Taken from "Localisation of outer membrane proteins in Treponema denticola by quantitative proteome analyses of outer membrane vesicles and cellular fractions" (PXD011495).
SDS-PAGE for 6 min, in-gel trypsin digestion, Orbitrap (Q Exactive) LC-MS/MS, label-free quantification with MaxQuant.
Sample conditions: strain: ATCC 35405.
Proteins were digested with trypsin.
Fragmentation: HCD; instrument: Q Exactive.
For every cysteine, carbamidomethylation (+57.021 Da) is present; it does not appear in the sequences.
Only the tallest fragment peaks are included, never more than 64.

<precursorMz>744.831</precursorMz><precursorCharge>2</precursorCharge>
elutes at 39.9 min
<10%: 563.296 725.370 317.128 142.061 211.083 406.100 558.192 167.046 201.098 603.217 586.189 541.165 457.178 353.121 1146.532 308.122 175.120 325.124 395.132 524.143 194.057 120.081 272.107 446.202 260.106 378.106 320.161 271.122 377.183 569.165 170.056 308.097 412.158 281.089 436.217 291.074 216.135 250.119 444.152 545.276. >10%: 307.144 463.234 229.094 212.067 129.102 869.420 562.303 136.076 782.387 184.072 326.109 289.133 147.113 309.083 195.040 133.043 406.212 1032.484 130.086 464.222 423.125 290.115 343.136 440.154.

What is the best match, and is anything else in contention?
{"NNNNYSGYVGVCK": "high, 99%"}

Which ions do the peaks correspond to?
y1-H2O (129.10) | y1-NH3 (130.09) | Imm-C(cam) (133.04) | Imm-Y (136.08) | y1 (147.11) | a2 (201.10) | b2-H2O (211.08) | b2-NH3 (212.07) | b2 (229.09) | internal-VC (260.11) | y2-H2O (289.13) | y2-NH3 (290.12) | y2 (307.14) | internal-YSG (308.12) | internal-GVC (317.13) | internal-GYV (320.16) | b3-H2O (325.12) | b3-NH3 (326.11) | b3 (343.14) | internal-GYVG (377.18) | y3 (406.21) | b4-NH3 (440.15) | y4-NH3 (446.20) | b4 (457.18) | y4 (463.23) | y5-NH3 (545.28) | y5 (562.30) | b5-NH3 (603.22) | y6 (725.37) | y7 (782.39) | y8 (869.42) | y9 (1032.48) | y10 (1146.53)